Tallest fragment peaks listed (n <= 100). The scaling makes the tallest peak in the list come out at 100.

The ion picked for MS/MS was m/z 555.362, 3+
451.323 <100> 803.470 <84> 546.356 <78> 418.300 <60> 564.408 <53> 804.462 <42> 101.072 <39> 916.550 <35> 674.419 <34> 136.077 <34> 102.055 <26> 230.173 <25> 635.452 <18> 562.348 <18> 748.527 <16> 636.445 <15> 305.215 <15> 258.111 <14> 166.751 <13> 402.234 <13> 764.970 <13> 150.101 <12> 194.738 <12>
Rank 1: (tmtpro)-LQQELLALK(tmtpro) (0.65); (tmtpro)-LQQELLAIK(tmtpro) (0.30)
Assigned peaks for the leading candidate: imm(Q) (101.072), imm(E) (102.055), int(QE) (258.111), whole tag (305.215), b1 (418.300), y1 (451.323), b2 (546.356), y2 (564.408), y3 (635.452), b3 (674.419), y4 (748.527), b4 (803.470), b5 (916.550)

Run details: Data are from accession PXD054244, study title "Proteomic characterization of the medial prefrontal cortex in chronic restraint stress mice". Organism: Mus musculus. Recorded for this sample: material: medial prefrontal cortex. Protease used: trypsin. These spectra were measured on Orbitrap Fusion Lumos.